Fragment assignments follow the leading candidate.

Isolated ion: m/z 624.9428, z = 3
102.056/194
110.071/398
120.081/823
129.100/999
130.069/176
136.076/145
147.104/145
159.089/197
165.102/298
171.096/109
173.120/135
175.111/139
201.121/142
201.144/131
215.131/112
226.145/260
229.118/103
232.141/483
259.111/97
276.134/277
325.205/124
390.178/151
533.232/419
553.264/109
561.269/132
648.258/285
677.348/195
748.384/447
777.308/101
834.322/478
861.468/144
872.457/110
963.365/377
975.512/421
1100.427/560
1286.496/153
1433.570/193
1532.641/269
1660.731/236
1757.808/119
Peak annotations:
y2: 232.141
y5: 533.232
y6: 648.258
y7: 777.308
y8: 834.322
y9: 963.365
y10: 1100.427
y11: 1286.496
y12: 1433.570
y13: 1532.641
y14: 1660.731
b3++: 171.096
immonium E: 102.056
immonium H: 110.071
immonium F: 120.081
Top candidate: DPKVFWHEGEN(deam)GEDGR
Posterior probability: 99%
Competing matches: none close
Mods: deamidation on N11; Formula: C81H113N23O29; Theoretical neutral mass: 1871.8075 Da; Share of listed intensity explained: 49%; Bond coverage: 11 of 15; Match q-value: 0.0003; Neutral mass: 1871.807 Da

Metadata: The sample was digested using trypsin.